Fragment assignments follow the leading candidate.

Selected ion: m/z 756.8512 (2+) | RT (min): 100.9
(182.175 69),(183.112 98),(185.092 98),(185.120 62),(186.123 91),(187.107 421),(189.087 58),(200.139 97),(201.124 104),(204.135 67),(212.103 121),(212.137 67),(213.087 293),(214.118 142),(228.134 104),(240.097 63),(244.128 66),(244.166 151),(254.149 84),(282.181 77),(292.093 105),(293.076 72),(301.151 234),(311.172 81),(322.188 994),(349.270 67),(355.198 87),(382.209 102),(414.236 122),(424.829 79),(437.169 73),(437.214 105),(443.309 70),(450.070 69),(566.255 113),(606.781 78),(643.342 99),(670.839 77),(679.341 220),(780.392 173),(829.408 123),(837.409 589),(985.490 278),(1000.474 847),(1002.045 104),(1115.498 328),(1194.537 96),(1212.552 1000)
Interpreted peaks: 185.092 int. PD-28 | 186.123 int. VN-28 | 187.107 b2 | 212.103 int. NP | 213.087 int. PD | 214.118 int. VN | 301.151 b3 | 311.172 int. VNP | 322.188 y2 | 437.169 int. DYGT | 437.214 y3 | 566.255 y4 | 606.781 y10^2+ | 679.341 y5 | 780.392 y6 | 837.409 y7 | 1000.474 y8 | 1115.498 y9 | 1194.537 y10-18 | 1212.552 y10
Match: SVNPDYGTIEDFR
Confidence: firm
Mods: none; Elemental formula: C66H97N17O24; Theoretical neutral mass: 1511.6892 Da; Explained intensity: 70%; Taxon: Chlorobaculum tepidum
Another precursor seems to contribute: ISVNIGVGEAAQEPK (2+, m/z 756.41): 201.124 b2 | 244.166 y2 | 414.236 b4 | 643.342 y6 | 829.408 y8 | 985.490 y10

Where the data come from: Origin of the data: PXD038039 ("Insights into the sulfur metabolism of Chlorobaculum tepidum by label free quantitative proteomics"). The origin of the sample is Chlorobaculum tepidum TLS. The sample: material: whole cell lysate; time: 20 hours post incubation. The proteins were cleaved with trypsin. Method used for fragmentation: HCD.